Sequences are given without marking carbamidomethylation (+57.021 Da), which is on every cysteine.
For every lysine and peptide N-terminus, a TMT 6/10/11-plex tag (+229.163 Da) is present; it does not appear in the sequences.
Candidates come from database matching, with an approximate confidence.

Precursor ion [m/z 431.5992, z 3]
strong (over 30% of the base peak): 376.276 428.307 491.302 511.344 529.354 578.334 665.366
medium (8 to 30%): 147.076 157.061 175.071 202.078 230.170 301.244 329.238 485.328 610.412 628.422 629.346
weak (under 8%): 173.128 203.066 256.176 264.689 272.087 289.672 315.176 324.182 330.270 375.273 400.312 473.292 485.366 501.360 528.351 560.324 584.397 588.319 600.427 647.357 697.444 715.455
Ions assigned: 376.28 (y1); 491.30 (y2); 578.33 (y3); 289.67 (y3^2+); 665.37 (y4); 329.24 (b1); 428.31 (b2); 529.35 (b3); 628.42 (b4); 715.46 (b5); 473.29 (y2-H2O); 560.32 (y3-H2O); 647.36 (y4-H2O); 324.18 (y4-H2O^2+); 511.34 (b3-H2O); 610.41 (b4-H2O); 697.44 (b5-H2O); 301.24 (a1); 400.31 (a2); 501.36 (a3); 600.43 (a4); 147.08 (int SS-CO); 157.06 (int SS-H2O); 175.07 (int SS); 203.07 (int SD); 230.17 (tag ion)
First choice: VVTVSSDK 99%
PTMs: only the fixed ones | Calculated monoisotopic mass: 1291.7753 Da | Mass error: +0.4 ppm | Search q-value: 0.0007 | Observed mass: 1291.776 Da

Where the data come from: This one is from Chryseobacterium sp. P567. Sample details: strain: WX1; material: cells; time: 24 h; medium: doxycycline degradation medium. Digestion: trypsin. These are HCD spectra acquired on Orbitrap Exploris 480.